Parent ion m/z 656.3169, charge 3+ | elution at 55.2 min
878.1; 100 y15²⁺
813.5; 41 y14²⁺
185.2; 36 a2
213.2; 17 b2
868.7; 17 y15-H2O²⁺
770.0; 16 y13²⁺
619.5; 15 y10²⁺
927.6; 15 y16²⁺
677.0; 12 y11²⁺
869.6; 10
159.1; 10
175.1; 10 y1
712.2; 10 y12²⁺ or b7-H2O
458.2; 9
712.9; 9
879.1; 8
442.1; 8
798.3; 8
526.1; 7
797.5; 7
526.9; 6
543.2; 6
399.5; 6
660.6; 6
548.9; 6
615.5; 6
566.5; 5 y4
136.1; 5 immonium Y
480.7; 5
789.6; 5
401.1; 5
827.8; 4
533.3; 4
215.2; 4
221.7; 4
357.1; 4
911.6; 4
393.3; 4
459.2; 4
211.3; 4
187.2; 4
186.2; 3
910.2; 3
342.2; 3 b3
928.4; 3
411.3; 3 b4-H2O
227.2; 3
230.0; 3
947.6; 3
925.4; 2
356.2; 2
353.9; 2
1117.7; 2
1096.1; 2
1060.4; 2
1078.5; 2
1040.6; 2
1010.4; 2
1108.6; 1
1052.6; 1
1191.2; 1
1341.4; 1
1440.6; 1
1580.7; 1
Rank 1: LVESDADADTVREVYER (near certain, 99%)
Modifications: none; Elemental formula: C82H131N23O33; Theoretical neutral mass: 1965.9280 Da; Precursor mass error: +0.5 ppm; Explained intensity: 59%; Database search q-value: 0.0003; Species: Danio rerio; Precursor neutral mass: 1965.929 Da

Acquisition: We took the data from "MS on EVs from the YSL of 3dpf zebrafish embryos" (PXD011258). The sample comes from Danio rerio. The proteins had been digested by trypsin. Instrument: LTQ Orbitrap; fragmentation: HCD. MS2 resolution: low (0.5 m/z tolerance).